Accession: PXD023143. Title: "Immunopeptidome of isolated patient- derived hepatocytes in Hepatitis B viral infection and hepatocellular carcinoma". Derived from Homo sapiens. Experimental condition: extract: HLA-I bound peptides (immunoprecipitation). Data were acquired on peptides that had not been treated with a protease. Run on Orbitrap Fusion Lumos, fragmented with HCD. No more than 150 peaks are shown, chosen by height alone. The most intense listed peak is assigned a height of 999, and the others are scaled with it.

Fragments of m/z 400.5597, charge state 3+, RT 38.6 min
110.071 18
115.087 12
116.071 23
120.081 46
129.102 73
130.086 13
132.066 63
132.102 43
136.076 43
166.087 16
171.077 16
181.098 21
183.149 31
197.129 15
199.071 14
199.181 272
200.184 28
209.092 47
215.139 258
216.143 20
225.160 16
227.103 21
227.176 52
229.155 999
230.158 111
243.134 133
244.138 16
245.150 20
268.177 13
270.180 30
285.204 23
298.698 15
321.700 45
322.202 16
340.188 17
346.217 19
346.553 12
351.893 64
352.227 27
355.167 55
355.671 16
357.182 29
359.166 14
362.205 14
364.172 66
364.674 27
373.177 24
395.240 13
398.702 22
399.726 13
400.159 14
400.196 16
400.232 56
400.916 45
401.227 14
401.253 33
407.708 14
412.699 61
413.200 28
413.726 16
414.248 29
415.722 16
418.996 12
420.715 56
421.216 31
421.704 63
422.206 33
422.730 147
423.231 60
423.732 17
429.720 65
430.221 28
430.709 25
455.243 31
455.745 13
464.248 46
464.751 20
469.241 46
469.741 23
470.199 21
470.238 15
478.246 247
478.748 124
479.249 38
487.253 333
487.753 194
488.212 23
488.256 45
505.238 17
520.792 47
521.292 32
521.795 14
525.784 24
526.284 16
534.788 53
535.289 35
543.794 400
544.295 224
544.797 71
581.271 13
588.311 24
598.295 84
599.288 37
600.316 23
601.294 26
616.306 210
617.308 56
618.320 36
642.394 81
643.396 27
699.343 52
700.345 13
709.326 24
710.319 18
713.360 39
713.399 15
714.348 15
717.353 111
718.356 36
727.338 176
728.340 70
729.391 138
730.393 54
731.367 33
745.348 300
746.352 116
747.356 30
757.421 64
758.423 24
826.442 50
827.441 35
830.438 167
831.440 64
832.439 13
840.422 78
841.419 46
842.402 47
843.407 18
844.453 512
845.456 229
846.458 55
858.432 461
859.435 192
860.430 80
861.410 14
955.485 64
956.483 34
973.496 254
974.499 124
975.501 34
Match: ILESDRKEPL (0.99)
Chemical formula: C52H90N14O18; Calculated mass: 1198.6558 Da; Explained intensity: 55%; Cleavages seen: 7 of 9; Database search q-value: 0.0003; Taxon: Homo sapiens
Fragment assignments:
y(2)	229.16
y(7)	844.45
y(9)²⁺	543.79
y(8)²⁺	487.25
a(2)	199.18
int(LE-CO)	215.14
y(8)	973.50
y(8)-H2O²⁺	478.25
y(7) iso1	845.46
y(9)²⁺ iso1	544.30
y(8)²⁺ iso1	487.75
y(7)²⁺	422.73
int(LE)	243.13
y(8)-H2O²⁺ iso1	478.75
y(8) iso1	974.50
y(2) iso1	230.16
y(5)	642.39
y(9)²⁺ iso2	544.80
y(8)-H2O	955.49
y(6)	757.42
y(7)²⁺ iso1	423.23
int(DRK)	400.23
y(7) iso2	846.46
b(9)²⁺	534.79
b(2)	227.18
y(7)-H2O	826.44
int(EP-H2O)	209.09
y(8)²⁺ iso2	488.26
y(5)²⁺	321.70
y(1)	132.10
y(8)-H2O²⁺ iso2	479.25
b(9)²⁺ iso1	535.29
y(7)-H2O iso1	827.44
y(8)-H2O iso1	956.48
y(8) iso2	975.50
int(RKE)	414.25
a(2) iso1	200.18
y(5) iso1	643.40
y(6) iso1	758.42
b(9)-H2O²⁺	525.78
int(ESDR)	488.21
int(RK)	285.20
int(EP)	227.10
int(LE-CO) iso1	216.14
y(7)²⁺ iso2	423.73
y(3)-H2O	340.19
int(LE) iso1	244.14
y(5)²⁺ iso1	322.20
y(7)-H2O²⁺	413.73
b(9)-H2O²⁺ iso1	526.28
int(SDR)	359.17